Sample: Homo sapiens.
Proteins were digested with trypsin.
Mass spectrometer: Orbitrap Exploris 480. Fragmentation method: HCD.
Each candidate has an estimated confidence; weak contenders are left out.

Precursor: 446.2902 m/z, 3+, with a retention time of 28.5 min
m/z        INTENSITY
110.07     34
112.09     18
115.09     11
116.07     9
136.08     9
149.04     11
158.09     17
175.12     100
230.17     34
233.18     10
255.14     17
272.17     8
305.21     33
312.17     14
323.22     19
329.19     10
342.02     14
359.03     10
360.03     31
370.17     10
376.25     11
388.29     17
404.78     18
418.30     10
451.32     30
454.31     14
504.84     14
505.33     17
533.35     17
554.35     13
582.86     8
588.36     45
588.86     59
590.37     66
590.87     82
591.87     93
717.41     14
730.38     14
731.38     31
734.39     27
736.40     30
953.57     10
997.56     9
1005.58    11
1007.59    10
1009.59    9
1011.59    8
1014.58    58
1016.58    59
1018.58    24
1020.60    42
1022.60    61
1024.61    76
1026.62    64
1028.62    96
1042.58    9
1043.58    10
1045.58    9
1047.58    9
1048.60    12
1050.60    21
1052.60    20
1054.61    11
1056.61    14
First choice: (tmtpro)-AK(tmtpro)VTGPR
Posterior probability: 0.90
Modifications: a TMTpro tag on the N-terminus and a TMTpro tag on K2 | Elemental formula: C47[13C]14H107N13[15N]4O15 | Calculated mass: 1335.8484 Da | Precursor mass error: +0.3 ppm | Share of listed intensity explained: 17% | Bond coverage: 6 of 6 | Precursor neutral mass: 1335.849 Da
Explained peaks:
y1 175.12
whole tag 305.21
imm R-NH3 112.09
b2^2+ 404.78
b5^2+ 533.35
y2-NH3 255.14
y1-NH3 158.09
b3^2+ 454.31
y3-NH3 312.17
b4^2+ 504.84
b1 376.25
y3 329.19
y2 272.17